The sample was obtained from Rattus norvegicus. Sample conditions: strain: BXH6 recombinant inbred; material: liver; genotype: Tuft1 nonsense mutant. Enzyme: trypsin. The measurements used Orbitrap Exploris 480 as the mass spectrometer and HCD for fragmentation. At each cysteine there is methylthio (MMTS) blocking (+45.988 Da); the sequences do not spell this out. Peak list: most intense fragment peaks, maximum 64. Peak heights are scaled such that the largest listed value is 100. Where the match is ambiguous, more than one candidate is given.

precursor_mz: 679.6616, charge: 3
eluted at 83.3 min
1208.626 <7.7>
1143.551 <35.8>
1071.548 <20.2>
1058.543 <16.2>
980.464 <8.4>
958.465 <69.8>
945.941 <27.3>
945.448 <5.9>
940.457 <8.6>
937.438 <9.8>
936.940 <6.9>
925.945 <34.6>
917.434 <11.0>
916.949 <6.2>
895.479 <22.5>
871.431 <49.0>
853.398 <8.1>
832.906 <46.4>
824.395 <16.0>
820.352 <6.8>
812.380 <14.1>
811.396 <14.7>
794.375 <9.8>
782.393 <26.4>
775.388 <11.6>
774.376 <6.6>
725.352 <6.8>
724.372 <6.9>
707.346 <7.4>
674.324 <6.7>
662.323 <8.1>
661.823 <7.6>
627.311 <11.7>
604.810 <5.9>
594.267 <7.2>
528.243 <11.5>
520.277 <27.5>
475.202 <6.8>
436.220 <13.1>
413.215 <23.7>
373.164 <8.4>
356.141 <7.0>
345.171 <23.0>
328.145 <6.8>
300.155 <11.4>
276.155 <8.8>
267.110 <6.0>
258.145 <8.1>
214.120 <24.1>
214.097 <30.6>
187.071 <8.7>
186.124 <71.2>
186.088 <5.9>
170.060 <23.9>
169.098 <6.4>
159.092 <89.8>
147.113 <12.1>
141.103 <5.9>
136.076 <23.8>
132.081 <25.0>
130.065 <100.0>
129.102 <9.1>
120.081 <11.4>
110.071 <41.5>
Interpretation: WWDNLNHLSPFVDHEK (confidence 0.99)
Modified residues: none | Molecular formula: C95H129N25O26 | Calculated mass: 2035.9541 Da | Explained intensity: 50%
Fragment annotation:
1208.626 <7.7> = n/a
1143.551 <35.8> = n/a
1071.548 <20.2> = y9
1058.543 <16.2> = n/a
980.464 <8.4> = n/a
958.465 <69.8> = y8
945.941 <27.3> = b15(2+)
945.448 <5.9> = n/a
940.457 <8.6> = y8-18
937.438 <9.8> = n/a
936.940 <6.9> = n/a
925.945 <34.6> = y15(2+)
917.434 <11.0> = y15-17(2+)
916.949 <6.2> = y15-18(2+)
895.479 <22.5> = n/a
871.431 <49.0> = y7
853.398 <8.1> = n/a
832.906 <46.4> = y14(2+)
824.395 <16.0> = y14-17(2+)
820.352 <6.8> = n/a
812.380 <14.1> = n/a
811.396 <14.7> = n/a
794.375 <9.8> = n/a
782.393 <26.4> = n/a
775.388 <11.6> = y13(2+)
774.376 <6.6> = y6
725.352 <6.8> = n/a
724.372 <6.9> = n/a
707.346 <7.4> = n/a
674.324 <6.7> = n/a
662.323 <8.1> = y11(2+) M+1
661.823 <7.6> = y11(2+)
627.311 <11.7> = y5
604.810 <5.9> = y10(2+)
594.267 <7.2> = n/a
528.243 <11.5> = y4
520.277 <27.5> = n/a
475.202 <6.8> = b7-17(2+)
436.220 <13.1> = y7(2+)
413.215 <23.7> = y3
373.164 <8.4> = b2
356.141 <7.0> = n/a
345.171 <23.0> = a2
328.145 <6.8> = n/a
300.155 <11.4> = n/a
276.155 <8.8> = y2
267.110 <6.0> = internal-HE
258.145 <8.1> = y2-18
214.120 <24.1> = n/a
214.097 <30.6> = n/a
187.071 <8.7> = n/a
186.124 <71.2> = n/a
186.088 <5.9> = n/a
170.060 <23.9> = n/a
169.098 <6.4> = n/a
159.092 <89.8> = imm W
147.113 <12.1> = y1
141.103 <5.9> = n/a
136.076 <23.8> = n/a
132.081 <25.0> = n/a
130.065 <100.0> = n/a
129.102 <9.1> = y1-18
120.081 <11.4> = imm F
110.071 <41.5> = imm H
Likely co-fragmented peptide: EGLYITEEIYK/2 at m/z 679.35, with b2 at 187.07, b3 at 300.16, y6 at 782.39, y7 at 895.48, y8 at 1058.54